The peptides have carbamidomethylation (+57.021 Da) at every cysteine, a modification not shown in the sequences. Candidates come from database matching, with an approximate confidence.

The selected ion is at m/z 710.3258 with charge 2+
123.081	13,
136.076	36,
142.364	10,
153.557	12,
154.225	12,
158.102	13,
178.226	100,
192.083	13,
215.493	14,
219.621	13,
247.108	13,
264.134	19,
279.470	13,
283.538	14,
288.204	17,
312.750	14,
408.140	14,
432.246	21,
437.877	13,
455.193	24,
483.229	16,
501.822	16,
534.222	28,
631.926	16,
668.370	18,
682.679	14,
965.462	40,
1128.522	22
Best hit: QYYPSYADIGDK, probability 90%
PTMs: none
Elemental formula: C65H90N14O22
Taxon: Plasmodium berghei
Stretches of unproven order: Q1-Y2, P4-D8, I9-K12
Annotation:
m/z 136.076: Imm-Y
m/z 264.134: a2
m/z 432.246: y4
m/z 455.193: b3
m/z 483.229: y9²⁺
m/z 534.222: int. PSYAD
m/z 965.462: y9
m/z 1128.522: y10

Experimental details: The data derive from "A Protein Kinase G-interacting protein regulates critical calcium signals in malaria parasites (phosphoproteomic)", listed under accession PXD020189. The sample originates from Plasmodium berghei ANKA. Sample conditions: strain: ANKA. Proteins were proteolysed with trypsin. Acquired on Orbitrap Fusion Lumos.